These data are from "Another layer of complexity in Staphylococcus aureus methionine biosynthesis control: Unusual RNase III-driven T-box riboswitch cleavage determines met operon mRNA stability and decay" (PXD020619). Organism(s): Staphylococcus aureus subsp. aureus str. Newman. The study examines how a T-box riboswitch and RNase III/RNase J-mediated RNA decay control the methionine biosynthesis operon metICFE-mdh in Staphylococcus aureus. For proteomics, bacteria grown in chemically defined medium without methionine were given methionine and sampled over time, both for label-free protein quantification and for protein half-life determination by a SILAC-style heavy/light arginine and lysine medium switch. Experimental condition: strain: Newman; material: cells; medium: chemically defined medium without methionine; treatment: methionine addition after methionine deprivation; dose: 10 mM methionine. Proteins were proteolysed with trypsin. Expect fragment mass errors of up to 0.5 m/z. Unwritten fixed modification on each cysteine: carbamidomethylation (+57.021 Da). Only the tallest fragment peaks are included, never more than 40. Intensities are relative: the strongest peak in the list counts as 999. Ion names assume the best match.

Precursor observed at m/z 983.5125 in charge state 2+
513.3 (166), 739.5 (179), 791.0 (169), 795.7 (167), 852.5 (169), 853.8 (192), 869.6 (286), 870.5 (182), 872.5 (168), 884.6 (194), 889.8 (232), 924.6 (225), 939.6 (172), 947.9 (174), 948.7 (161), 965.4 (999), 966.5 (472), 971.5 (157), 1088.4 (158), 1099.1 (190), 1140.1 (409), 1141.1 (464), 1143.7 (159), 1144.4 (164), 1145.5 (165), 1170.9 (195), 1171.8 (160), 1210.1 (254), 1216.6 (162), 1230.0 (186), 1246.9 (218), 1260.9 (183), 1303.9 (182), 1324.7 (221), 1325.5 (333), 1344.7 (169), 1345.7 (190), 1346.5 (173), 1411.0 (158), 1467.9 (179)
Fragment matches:
  924.6 y8
  1467.9 y15
  791.0 y16++
  872.5 b9
Candidates, best first:
* [+26.0157]-LFVIGGGDSAVEEGTFLTK (35%)
Neutral mass: 1965.010 Da